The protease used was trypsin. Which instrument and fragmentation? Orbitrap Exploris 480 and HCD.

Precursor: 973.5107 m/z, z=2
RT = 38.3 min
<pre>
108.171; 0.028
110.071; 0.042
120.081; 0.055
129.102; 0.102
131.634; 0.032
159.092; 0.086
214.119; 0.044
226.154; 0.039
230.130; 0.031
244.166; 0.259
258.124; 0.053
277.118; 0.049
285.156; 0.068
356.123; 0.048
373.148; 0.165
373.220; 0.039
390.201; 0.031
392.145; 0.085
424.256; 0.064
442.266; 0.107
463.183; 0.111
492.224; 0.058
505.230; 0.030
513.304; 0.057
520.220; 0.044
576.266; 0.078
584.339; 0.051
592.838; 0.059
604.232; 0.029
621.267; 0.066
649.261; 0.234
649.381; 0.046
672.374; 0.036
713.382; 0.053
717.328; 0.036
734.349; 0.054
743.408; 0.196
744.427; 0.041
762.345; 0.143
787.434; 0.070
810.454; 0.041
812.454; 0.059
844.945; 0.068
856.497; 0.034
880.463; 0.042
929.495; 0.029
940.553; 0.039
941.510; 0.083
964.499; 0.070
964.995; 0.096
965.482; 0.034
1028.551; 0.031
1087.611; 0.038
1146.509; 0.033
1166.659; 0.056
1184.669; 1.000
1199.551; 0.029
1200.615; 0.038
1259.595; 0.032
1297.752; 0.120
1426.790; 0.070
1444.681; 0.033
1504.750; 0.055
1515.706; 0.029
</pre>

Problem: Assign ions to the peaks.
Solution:
244.166 → y2 +PK
442.266 → y4 +PT
513.304 → y5 +A
584.339 → y6 +A
713.382 → y7 +E
812.454 → y8 +V
940.553 → y9 +K
1087.611 → y10 +F
1184.669 → y11 +P
592.838 → y11(2+)
1297.752 → y12 +I
649.381 → y12(2+)
1426.790 → y13 +E
787.434 → y14(2+) +F
844.945 → y15(2+) +D
880.463 → y16(2+) +A
258.124 → b2 +WA
373.148 → b3 +D
520.220 → b4 +F
649.261 → b5 +E
762.345 → b6 +I
1504.750 → b13
129.102 → y1-H2O
226.154 → y2-H2O
424.256 → y4-H2O
1166.659 → y11-H2O
230.130 → a2
492.224 → a4
621.267 → a5
734.349 → a6
964.499 → precursor-H2O(2+)
964.995 → precursor-NH3(2+)
277.118 → int(FE)
373.220 → int(PFK)
390.201 → int(FEI)
392.145 → int(DFE)
463.183 → int(ADFE)
505.230 → int(DFEI)
672.374 → int(PFKVEA)
120.081 → immonium F
159.092 → immonium W

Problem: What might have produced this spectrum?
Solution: WADFEIPFKVEAAPTPK, high, 99%

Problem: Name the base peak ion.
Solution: Assignment for m/z 1184.669: y11, i.e. the last 11 residues (PFKVEAAPTPK), charge 1+.

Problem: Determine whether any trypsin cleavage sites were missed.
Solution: Yes, 1; the enzyme did not cut after K9.

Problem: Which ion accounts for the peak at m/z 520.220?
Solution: m/z 520.220: b4, the first 4 residues (WADF), charge 1+.

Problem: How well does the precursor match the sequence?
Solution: The expected m/z is 973.5066, making the error +4.3 ppm.